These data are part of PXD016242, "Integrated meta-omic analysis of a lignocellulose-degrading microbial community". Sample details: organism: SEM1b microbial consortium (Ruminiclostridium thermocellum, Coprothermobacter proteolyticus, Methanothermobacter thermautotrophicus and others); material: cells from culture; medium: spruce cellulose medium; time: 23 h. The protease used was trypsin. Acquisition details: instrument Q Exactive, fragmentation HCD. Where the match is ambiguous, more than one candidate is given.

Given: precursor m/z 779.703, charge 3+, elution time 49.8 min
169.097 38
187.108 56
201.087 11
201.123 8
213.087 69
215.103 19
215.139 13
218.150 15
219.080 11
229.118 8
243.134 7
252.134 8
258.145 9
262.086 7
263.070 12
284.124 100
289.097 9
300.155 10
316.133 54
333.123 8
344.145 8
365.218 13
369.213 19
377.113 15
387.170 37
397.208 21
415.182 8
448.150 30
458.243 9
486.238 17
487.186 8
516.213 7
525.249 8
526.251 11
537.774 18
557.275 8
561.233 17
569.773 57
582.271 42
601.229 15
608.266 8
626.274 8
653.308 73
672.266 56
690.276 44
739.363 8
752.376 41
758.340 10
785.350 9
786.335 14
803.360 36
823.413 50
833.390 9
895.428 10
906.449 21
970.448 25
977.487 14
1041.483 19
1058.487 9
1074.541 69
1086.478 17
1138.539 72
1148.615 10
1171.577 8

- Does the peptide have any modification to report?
  Yes, the peptide carries oxidation on M4, oxidation on M14 and carbamidomethylation on C19.

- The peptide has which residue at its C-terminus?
  K = lysine.

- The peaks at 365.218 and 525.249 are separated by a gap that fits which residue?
  The peaks are 160.031 apart, matching cysteine (C) with carbamidomethylation with residue mass 160.031.

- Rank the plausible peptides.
  EIDM(+15.99)NAIPDALPAM(+15.99)AVAGC(+57.02)FAK, probability 0.99

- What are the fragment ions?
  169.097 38 PA internal
187.108 56 unassigned
201.087 11 unassigned
201.123 8 y2-NH3+
213.087 69 PD internal
215.103 19 unassigned
215.139 13 a2+
218.150 15 y2+
219.080 11 AM(+15.99) internal
229.118 8 ID internal
243.134 7 b2+
252.134 8 unassigned
258.145 9 unassigned
262.086 7 M(+15.99)N internal
263.070 12 DM(+15.99) internal
284.124 100 PDA internal
289.097 9 AGC(+57.02) internal
300.155 10 DAL internal
316.133 54 PAM(+15.99) internal
333.123 8 M(+15.99)NA internal
344.145 8 unassigned
365.218 13 y3+
369.213 19 unassigned
377.113 15 DM(+15.99)N internal
387.170 37 PAM(+15.99)A internal
397.208 21 AIPD internal
415.182 8 unassigned
448.150 30 DM(+15.99)NA internal
458.243 9 unassigned
486.238 17 PAM(+15.99)AV internal
487.186 8 b4-H2O+
516.213 7 unassigned
525.249 8 y4+
526.251 11 unassigned
537.774 18 y11-CH4SO++
557.275 8 PAM(+15.99)AVA internal
561.233 17 unassigned
569.773 57 y11++
582.271 42 y5+
601.229 15 b5-H2O+
608.266 8 unassigned
626.274 8 b6-CH4SO+
653.308 73 y6+
672.266 56 b6-H2O+
690.276 44 b6+
739.363 8 b7-CH4SO+
752.376 41 y7+
758.340 10 unassigned
785.350 9 b7-H2O+
786.335 14 b7-NH3+
803.360 36 b7+
823.413 50 y8+
833.390 9 unassigned
895.428 10 unassigned
906.449 21 y9-CH4SO+
970.448 25 y9+
977.487 14 y10-CH4SO+
1041.483 19 y10+
1058.487 9 a10+
1074.541 69 y11-CH4SO+
1086.478 17 b10+
1138.539 72 y11+
1148.615 10 unassigned
1171.577 8 unassigned

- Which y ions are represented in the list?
  y2, y3, y4, y5, y6, y7, y8, y9, y10 and y11.

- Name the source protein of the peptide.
  3-phosphoshikimate 1-carboxyvinyltransferase (aroA, A3DK03, Acetivibrio thermocellus), residues 297 to 318.

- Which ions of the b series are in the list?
  b2, b6, b7 and b10.

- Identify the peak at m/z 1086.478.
  m/z 1086.478 is due to b10+, that is, the first 10 residues (EIDMNAIPDA), charge 1+.